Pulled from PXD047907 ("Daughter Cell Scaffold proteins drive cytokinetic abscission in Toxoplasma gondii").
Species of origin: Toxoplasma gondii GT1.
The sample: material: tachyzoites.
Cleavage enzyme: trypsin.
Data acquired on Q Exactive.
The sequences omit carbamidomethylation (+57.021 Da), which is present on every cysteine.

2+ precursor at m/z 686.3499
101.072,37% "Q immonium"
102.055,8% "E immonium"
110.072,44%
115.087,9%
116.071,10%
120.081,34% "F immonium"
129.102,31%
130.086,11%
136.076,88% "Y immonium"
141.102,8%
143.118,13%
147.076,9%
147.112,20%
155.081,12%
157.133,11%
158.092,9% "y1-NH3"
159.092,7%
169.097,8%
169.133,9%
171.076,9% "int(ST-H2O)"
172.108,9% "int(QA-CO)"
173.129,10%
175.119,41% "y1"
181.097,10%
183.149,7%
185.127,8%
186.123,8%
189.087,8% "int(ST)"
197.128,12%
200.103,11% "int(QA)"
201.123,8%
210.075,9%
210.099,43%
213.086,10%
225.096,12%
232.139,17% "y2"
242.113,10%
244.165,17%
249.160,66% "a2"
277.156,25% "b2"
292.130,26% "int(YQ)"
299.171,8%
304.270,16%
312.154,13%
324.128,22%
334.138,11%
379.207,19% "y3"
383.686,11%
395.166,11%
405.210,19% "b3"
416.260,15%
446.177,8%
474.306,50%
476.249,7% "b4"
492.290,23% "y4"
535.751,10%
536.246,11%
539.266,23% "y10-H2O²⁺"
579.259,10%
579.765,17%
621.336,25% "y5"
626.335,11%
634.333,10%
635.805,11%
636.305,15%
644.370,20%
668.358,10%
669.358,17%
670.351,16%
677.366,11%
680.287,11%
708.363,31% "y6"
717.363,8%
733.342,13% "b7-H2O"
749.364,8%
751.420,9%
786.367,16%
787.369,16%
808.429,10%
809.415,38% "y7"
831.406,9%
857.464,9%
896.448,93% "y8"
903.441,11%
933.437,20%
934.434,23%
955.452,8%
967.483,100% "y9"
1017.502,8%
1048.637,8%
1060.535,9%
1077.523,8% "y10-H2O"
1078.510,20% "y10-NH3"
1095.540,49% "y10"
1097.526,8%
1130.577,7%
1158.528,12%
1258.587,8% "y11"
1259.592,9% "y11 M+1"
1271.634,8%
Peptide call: IYQASTSELFGR (99%)
Mods: none
Precursor mass error: +1.6 ppm
Bond coverage: 11 of 11
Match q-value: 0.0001
Source protein: GDP-mannose 4,6-dehydratase (TGGT1_238940, S7URR8)
Species: Toxoplasma gondii
Observed mass: 1370.685 Da